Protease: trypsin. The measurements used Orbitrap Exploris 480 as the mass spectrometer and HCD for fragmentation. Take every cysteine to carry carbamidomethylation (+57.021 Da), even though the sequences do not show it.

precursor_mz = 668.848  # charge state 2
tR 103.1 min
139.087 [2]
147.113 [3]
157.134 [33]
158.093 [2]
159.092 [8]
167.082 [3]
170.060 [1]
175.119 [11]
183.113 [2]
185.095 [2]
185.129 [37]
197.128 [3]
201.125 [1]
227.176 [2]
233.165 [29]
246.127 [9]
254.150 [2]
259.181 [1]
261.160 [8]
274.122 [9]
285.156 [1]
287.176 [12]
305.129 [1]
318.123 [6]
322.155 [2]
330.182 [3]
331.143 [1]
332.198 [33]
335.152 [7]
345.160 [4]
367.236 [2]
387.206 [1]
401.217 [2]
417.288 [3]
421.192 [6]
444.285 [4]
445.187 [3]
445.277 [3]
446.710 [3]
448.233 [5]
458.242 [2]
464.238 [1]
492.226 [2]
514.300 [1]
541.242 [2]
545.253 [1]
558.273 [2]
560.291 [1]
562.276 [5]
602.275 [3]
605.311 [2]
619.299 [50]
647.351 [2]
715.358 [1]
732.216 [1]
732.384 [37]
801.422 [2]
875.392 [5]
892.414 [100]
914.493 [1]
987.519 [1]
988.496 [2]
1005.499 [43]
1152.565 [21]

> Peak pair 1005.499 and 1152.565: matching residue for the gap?
The gap is 147.066, which matches phenylalanine (F), residue mass 147.068.

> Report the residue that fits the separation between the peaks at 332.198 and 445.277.
Gap 113.079: leucine or isoleucine (L/I), residue mass 113.084.

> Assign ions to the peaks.
a2 at 157.13, y1-NH3 at 158.09, y1 at 175.12, b2 at 185.13, int LF-CO at 233.17, int IC-CO at 246.13, int LF at 261.16, int IC at 274.12, int LGN at 285.16, y2-NH3 at 318.12, int CLG at 331.14, b3 at 332.20, y2 at 335.15, int ICL at 387.21, a4 at 417.29, int FIC at 421.19, int CLGN at 445.19, b4 at 445.28, y7^2 at 446.71, y3 at 448.23, y4-NH3 at 545.25, y4 at 562.28, y5-NH3 at 602.28, b5 at 605.31, y5 at 619.30, y6-NH3 at 715.36, y6 at 732.38, y7-NH3 at 875.39, y7 at 892.41, y8 at 1005.50, y9 at 1152.57

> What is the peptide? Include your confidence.
ALFICLGNICR, 99%

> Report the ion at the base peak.
At m/z 892.414 the ion is y7, which denotes the last 7 residues (CLGNICR), charge 1+.

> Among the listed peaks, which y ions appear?
y1, y2, y3, y4, y5, y6, y7, y8 and y9.

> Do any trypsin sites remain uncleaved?
No missed cleavages.

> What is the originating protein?
Low molecular weight phosphotyrosine protein phosphatase (692857, Q2F633), residues 8 to 18.